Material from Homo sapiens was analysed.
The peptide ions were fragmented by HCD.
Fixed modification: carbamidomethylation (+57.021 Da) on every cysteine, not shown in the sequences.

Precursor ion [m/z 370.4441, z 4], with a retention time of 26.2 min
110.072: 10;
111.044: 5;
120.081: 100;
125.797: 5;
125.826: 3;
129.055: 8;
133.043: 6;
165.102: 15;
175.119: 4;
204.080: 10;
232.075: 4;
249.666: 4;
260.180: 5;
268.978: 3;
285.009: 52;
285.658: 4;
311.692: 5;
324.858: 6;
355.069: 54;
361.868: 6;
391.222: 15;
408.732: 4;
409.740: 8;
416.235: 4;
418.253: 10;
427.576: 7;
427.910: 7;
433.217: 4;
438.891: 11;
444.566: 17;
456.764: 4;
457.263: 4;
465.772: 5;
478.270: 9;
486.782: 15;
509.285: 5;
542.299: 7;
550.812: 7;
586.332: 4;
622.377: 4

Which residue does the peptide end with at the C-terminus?
That is arginine (R).

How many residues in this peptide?
The peptide has 12 residues.

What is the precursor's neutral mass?
A neutral mass of 1477.747 Da follows from (m/z − 1.00728) × 4.

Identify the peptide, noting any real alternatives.
FCAQHGRPPRPR - 99%

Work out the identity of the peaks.
y1+ = 175.12, y5+ = 622.38, y5++ = 311.69, y7++ = 418.25, y8++ = 486.78, y8+++ = 324.86, y9++ = 550.81, y10++ = 586.33, y10+++ = 391.22, y11+++ = 444.57, y7-NH3++ = 409.74, y8-NH3++ = 478.27, y9-NH3++ = 542.30, int(CA-CO) = 204.08, int(CA) = 232.08, immonium H = 110.07, immonium F = 120.08, immonium C(cam) = 133.04